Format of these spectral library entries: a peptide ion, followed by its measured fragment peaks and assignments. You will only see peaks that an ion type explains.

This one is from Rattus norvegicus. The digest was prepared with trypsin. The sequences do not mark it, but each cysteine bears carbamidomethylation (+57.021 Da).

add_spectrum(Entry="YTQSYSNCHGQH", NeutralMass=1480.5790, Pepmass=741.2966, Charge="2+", x=[101.071, 110.072, 136.076, 156.077, 237.123, 247.108, 265.118, 317.145, 323.146, 341.157, 375.167, 478.216, 638.244, 839.321, 1002.384, 1089.414], height=[40, 55, 100, 62, 32, 14, 11, 5, 8, 23, 8, 21, 10, 17, 11, 11], assignment=["Imm-Q", "Imm-H", "Imm-Y", "y1", "a2", "b2-H2O", "b2", "internal TQS", "y3-H2O", "y3", "b3-H2O", "y4", "y5", "y7", "y8", "y9"])
Certainty: almost certain

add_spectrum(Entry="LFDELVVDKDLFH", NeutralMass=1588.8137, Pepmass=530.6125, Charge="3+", x=[102.055, 110.072, 120.081, 156.077, 171.149, 185.165, 199.144, 201.123, 213.160, 215.103, 215.139, 217.082, 229.118, 233.165, 235.108, 243.134, 244.129, 245.077, 257.125, 261.160, 263.103, 285.135, 303.145, 340.150, 357.213, 358.161, 359.159, 376.187, 392.145, 416.230, 437.227, 457.228, 458.225, 472.240, 486.761, 504.283, 505.228, 659.350, 774.378, 855.434, 873.446, 972.515], height=[4, 31, 100, 45, 3, 6, 1, 2, 4, 1, 5, 14, 1, 24, 8, 4, 6, 42, 2, 3, 18, 3, 12, 2, 1, 17, 4, 3, 12, 4, 2, 3, 5, 2, 1, 3, 4, 5, 6, 1, 9, 4], assignment=["Imm-E", "Imm-H", "Imm-F", "y1", "internal VV-CO", "internal LV-CO", "internal VV", "internal DL-CO", "internal LV", "internal VD", "internal EL-CO", "internal DE-CO", "internal DL", "a2", "internal FD-CO", "internal EL", "internal DK", "internal DE", "y4-H2O 2+", "b2", "internal FD", "y2-H2O", "y2", "internal DEL-H2O", "internal KDL", "internal DEL", "internal DKD", "b3", "internal FDE", "y3", "y7 2+", "internal DELV", "internal VDKD", "internal DKDL", "y8 2+", "internal KDLF", "b4", "y5", "y6", "y7-H2O", "y7", "y8"])
Certainty: almost certain

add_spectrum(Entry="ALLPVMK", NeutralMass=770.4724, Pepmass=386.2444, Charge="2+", x=[101.108, 104.053, 129.102, 130.086, 147.113, 157.134, 169.133, 183.149, 185.128, 197.128, 211.144, 237.641, 260.143, 278.153, 294.182, 310.213, 328.169, 377.222, 441.252, 474.275, 587.358], height=[2, 5, 33, 18, 33, 100, 29, 9, 46, 43, 16, 7, 7, 53, 3, 11, 10, 7, 3, 38, 14], assignment=["Imm-K", "Imm-M", "y1-H2O", "y1-NH3", "y1", "a2", "internal PV-CO", "internal LP-CO", "b2", "internal PV", "internal LP", "y4 2+", "y2-H2O", "y2", "y5 2+", "internal LPV", "internal PVM", "y3", "internal LPVM", "y4", "y5"])
Certainty: almost certain